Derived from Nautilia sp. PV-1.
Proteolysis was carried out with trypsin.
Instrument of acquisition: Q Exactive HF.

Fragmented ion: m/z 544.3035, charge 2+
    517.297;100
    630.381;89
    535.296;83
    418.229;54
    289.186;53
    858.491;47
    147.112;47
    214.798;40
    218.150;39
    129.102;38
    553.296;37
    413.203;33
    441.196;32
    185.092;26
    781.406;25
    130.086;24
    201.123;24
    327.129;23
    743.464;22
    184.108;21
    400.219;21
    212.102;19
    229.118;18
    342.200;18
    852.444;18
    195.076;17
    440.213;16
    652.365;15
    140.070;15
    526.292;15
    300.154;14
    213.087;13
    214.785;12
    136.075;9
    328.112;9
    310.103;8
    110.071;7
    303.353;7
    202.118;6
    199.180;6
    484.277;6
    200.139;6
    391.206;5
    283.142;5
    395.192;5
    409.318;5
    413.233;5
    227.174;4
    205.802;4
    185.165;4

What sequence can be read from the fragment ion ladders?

The precursor is at m/z 544.3035, its charge is 2+, and its neutral mass is 1086.592 Da.

y series, read from the C-terminus, beginning at water plus a proton (19.018):
y1 147.112: +128.094 = K
y2 218.150: +71.038 = A
y3 289.186: +71.036 = A
y4 418.229: +129.043 = E
y5 517.297: +99.068 = V
y6 630.381: +113.084 = L/I
y7 743.464: +113.083 = L/I
y8 858.491: +115.027 = D
From the final y ion to the whole peptide (MH+): 229.11 = perhaps Q + T (order unknown)

These singly charged ions give only part of the sequence: [229.11]DLLVEAAK. L stands for leucine or isoleucine, which have the same mass.

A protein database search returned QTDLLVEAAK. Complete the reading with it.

QT weighs 229.106, for the gap of 229.11.
Total: 1086.592 Da calculated, 1086.592 Da from the precursor.

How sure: 0.99
Labelled peaks: 129.102 [y1-H2O] | 130.086 [y1-NH3] | 147.112 [y1] | 199.180 [internal LL-CO] | 200.139 [y2-H2O] | 201.123 [y2-NH3] | 202.118 [a2] | 212.102 [b2-H2O] | 213.087 [b2-NH3] | 218.150 [y2] | 227.174 [internal LL] | 229.118 [internal DL] | 289.186 [y3] | 300.154 [internal VEA] | 327.129 [b3-H2O] | 328.112 [b3-NH3] | 342.200 [internal DLL] | 400.219 [y4-H2O] | 418.229 [y4] | 440.213 [b4-H2O] | 441.196 [b4-NH3] | 517.297 [y5] | 535.296 [parent-H2O 2+] | 553.296 [b5-H2O] | 630.381 [y6] | 652.365 [b6-H2O] | 743.464 [y7] | 781.406 [b7-H2O] | 852.444 [b8-H2O] | 858.491 [y8]